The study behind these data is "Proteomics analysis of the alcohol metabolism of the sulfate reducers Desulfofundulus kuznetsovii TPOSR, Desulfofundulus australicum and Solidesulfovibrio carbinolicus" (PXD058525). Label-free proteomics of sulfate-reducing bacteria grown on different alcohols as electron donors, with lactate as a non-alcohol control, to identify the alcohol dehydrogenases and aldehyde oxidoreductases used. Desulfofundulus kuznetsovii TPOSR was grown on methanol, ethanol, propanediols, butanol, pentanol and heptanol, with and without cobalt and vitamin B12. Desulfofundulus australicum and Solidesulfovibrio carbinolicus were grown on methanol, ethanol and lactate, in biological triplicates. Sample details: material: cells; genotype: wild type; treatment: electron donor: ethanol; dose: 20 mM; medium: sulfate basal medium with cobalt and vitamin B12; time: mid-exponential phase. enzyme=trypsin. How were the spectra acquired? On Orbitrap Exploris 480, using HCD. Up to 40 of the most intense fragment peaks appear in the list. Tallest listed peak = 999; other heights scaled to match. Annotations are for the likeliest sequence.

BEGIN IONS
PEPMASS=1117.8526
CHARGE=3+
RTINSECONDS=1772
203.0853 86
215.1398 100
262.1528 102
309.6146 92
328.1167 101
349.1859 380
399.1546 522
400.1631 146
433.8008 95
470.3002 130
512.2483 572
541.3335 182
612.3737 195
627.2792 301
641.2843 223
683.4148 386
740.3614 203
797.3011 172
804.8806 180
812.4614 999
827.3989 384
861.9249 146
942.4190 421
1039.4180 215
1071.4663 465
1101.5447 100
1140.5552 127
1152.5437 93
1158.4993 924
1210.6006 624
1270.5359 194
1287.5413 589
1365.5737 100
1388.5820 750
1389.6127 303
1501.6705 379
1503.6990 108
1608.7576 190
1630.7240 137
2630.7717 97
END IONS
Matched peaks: 262.1528 y2 +SR, 349.1859 y3 +S, 512.2483 y4 +Y, 627.2792 y5 +D, 740.3614 y6 +L, 827.3989 y7 +S, 942.4190 y8 +D, 1071.4663 y9 +E, 1158.4993 y10 +S, 1287.5413 y11 +E, 1388.5820 y12 +T, 1501.6705 y13 +L, 1630.7240 y14 +E, 1270.5359 y23²⁺, 470.3002 b4, 541.3335 b5 +A, 612.3737 b6 +A, 683.4148 b7 +A, 812.4614 b8 +E, 1210.6006 b12, 1608.7576 b16, 804.8806 b16²⁺, 215.1398 LT internal, 328.1167 PDD internal, 399.1546 PDDA internal, 641.2843 PDADLE internal
ID: KIEVAAAEPDDAPDADLELTESEDSLDYSSR [secure]
Chemical formula: C140H219N35O60; Monoisotopic mass: 3350.5161 Da; Precursor mass error: +5.9 ppm; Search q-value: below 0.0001; From protein: RNA polymerase sigma factor SigA (sigA, A0A4P6I173); Precursor neutral mass: 3350.536 Da